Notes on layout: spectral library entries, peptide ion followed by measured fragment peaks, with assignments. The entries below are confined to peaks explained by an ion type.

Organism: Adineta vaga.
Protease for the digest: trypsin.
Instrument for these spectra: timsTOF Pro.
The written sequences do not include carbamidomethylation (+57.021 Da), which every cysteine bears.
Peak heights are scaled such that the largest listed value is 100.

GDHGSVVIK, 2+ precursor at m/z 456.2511
244.1291	5	int. GSV
260.1987	10	y2+
282.1203	3	a3+
286.1744	3	int. SVV
292.1051	9	b3-H2O+
310.1149	13	b3+
367.1371	12	b4+
370.2265	10	y7++
426.1755	14	a5+
427.7391	3	y8++
436.1599	16	b5-H2O+
447.2513	5	prec-H2O++
454.1698	46	b5+
458.3340	3	y4+
525.2382	31	a6+
535.2249	73	b6-H2O+
545.3683	3	y5+
553.2371	88	b6+
602.3887	33	y6+
624.3113	21	a7+
634.2963	43	b7-H2O+
652.3070	100	b7+
737.3997	3	a8+
739.4468	12	y7+
765.3868	8	b8+
P(correct): 0.99

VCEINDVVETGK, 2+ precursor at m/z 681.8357
260.1079	24	b2+
305.1820	24	y3+
329.1447	10	int. NDV
389.1515	37	b3+
403.1671	8	int. CEI
416.2142	17	y4-H2O+
434.2284	46	y4+
474.2397	14	a4+
502.2328	6	b4+
533.2944	43	y5+
623.2978	14	y11-H2O++
623.7913	24	y11-NH3++
632.3043	42	y11++
632.3606	15	y6+
672.8257	27	prec-H2O++
713.2941	6	b6-H2O+
714.2800	19	b6-NH3+
731.3043	11	b6+
747.3914	42	y7+
830.3712	9	b7+
861.4351	100	y8+
974.5181	74	y9+
1085.5579	9	y10-H2O+
1103.5596	47	y10+
1263.5798	9	y11+
P(correct): 0.99